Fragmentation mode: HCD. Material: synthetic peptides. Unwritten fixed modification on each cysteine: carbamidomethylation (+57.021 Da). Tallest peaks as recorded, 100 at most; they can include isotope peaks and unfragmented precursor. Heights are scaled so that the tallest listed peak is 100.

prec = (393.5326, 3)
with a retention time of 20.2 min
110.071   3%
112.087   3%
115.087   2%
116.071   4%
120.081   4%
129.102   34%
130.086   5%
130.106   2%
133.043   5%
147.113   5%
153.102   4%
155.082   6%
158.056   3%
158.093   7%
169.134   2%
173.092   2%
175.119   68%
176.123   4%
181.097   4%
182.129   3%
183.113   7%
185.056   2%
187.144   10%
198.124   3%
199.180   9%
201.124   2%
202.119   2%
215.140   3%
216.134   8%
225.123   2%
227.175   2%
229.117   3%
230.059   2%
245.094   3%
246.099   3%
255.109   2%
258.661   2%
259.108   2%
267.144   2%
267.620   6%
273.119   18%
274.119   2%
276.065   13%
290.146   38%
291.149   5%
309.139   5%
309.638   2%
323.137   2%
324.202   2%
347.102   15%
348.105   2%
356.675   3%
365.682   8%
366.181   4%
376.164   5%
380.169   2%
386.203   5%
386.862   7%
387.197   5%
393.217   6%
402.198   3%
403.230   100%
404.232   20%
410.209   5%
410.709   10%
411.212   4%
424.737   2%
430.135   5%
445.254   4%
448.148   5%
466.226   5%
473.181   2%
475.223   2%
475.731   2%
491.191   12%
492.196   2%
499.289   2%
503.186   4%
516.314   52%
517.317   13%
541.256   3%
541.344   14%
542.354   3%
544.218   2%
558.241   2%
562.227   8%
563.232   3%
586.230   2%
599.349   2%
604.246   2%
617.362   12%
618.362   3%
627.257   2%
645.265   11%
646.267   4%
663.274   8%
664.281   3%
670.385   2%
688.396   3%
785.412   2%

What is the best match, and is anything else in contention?
1. SKCDATLIDR: confident, 99%

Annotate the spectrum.
y1 = 175.119, y2 = 290.146, y3 = 403.230, y3 2+ = 202.119, y4 = 516.314, y4 2+ = 258.661, y5 = 617.362, y6 = 688.396, b2 = 216.134, b3 = 376.164, b4 = 491.191, b4 2+ = 246.099, b5 = 562.227, b6 = 663.274, y1-NH3 = 158.093, y2-NH3 = 273.119, y3-NH3 = 386.203, y4-NH3 = 499.289, y5-H2O = 599.349, y6-H2O = 670.385, y7-H2O = 785.412, b2-H2O = 198.124, b4-H2O = 473.181, b5-H2O = 544.218, b6-H2O = 645.265, b6-H2O 2+ = 323.137, b7-NH3 2+ = 380.169, int(AT-H2O) = 155.082, int(AT) = 173.092, int(TL-CO) = 187.144, int(LI-CO) = 199.180, int(ID-CO) = 201.124, int(TL) = 215.140, int(LI) = 227.175, int(ID) = 229.117, int(CD) = 276.065, int(CDA) = 347.102, int(CDAT) = 448.148, imm(R-NH3) = 112.087, imm(C(cam)) = 133.043, y1 iso1 = 176.123, y2-NH3 iso1 = 274.119, y2 iso1 = 291.149, int(CDA) iso1 = 348.105, y3 iso1 = 404.232, b4 iso1 = 492.196, y4 iso1 = 517.317, b5 iso1 = 563.232, y5 iso1 = 618.362, b6-H2O iso1 = 646.267, b6 iso1 = 664.281

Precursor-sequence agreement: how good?
With a calculated m/z of 393.5327, the error comes to -0.1 ppm.

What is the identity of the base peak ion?
m/z: 403.230 | Ion: y3 | Description: the last 3 residues (IDR), charge 1+

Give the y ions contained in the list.
y1, y2, y3, y4, y5 and y6.